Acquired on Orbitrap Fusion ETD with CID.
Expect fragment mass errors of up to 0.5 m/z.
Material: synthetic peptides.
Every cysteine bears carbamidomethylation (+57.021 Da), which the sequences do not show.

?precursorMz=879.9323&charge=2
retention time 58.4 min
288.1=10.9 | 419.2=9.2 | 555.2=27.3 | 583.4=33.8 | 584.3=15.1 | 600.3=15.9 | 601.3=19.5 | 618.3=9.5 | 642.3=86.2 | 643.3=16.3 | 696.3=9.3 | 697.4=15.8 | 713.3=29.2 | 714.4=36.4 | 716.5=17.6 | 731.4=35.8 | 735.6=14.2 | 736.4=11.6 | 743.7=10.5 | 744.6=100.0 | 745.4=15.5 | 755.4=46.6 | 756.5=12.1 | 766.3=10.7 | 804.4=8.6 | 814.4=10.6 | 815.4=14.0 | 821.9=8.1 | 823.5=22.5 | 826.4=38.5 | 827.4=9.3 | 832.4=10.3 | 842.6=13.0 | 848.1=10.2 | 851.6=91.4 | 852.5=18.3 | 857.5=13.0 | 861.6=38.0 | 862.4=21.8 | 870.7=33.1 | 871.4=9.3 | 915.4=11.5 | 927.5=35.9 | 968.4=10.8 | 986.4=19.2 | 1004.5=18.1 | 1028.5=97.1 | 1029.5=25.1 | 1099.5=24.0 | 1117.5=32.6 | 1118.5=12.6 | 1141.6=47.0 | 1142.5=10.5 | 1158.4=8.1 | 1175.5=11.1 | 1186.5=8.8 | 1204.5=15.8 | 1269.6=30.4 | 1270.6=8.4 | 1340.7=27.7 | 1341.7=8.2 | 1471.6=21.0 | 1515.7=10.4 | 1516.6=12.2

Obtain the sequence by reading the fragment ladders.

The precursor at m/z 879.9323 with charge 2+ has a neutral mass of 1757.850 Da.

The y ions, taken from the C-terminus, build up from water plus a proton (19.018):
y? 555.2: +536.2 = a stretch of undetermined residues
y? 642.3: +87.1 = S
y? 755.4: +113.1 = L/I
y? 826.4: +71.0 = A
y? 927.5: +101.1 = T
y? 1028.5: +101.0 = T
y? 1141.6: +113.1 = L/I
y? 1269.6: +128.0 = K/Q
y? 1340.7: +71.1 = A
y? 1471.6: +130.9 = M
Interval from the last y ion to the full peptide (MH+): 287.3 = a gap that could be M + R, or T + W

b fragments, read from the N-terminus, starting with one proton (1.007):
b2 288.1: +287.1 = a gap that could be M + R, or T + W
b3 419.2: +131.1 = M
b5 618.3: +199.1 = a gap that could be A + K/Q
b6 731.4: +113.1 = L/I
b7 832.4: +101.0 = T
b9 1004.5: +172.1 = a gap that could be A + T, or D + G
b10 1117.5: +113.0 = L/I
b11 1204.5: +87.0 = S
The whole peptide (MH+ - H2O) lies 536.3 above the last b ion, matching a stretch of undetermined residues

Putting the steps together: {287.1}MA(K/Q)LTTALS{536.2}. This is not a full sequence. I and L are not distinguished.

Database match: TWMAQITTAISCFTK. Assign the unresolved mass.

Gap 287.1 -> TW (287.127)
Gap 536.2 -> C[+57.0215]FTK (536.242)
The peptide's calculated mass is 1757.848 Da.

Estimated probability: 99%
What each peak is: 555.2 y4; 642.3 y5; 755.4 y6; 826.4 y7; 927.5 y8; 1028.5 y9; 1141.6 y10; 1269.6 y11; 1340.7 y12; 1471.6 y13; 288.1 b2; 419.2 b3; 618.3 b5; 731.4 b6; 832.4 b7; 1004.5 b9; 1117.5 b10; 1204.5 b11; 600.3 b5-H2O; 601.3 b5-NH3; 713.3 b6-H2O; 714.4 b6-NH3; 814.4 b7-H2O; 815.4 b7-NH3; 915.4 b8-H2O; 986.4 b9-H2O; 1099.5 b10-H2O; 1186.5 b11-H2O; 804.4 a7; 870.7 precursor-H2O^2+; 643.3 y5 isotope; 756.5 y6 isotope; 827.4 y7 isotope; 1029.5 y9 isotope; 1118.5 b10 isotope; 1142.5 y10 isotope; 1270.6 y11 isotope; 1341.7 y12 isotope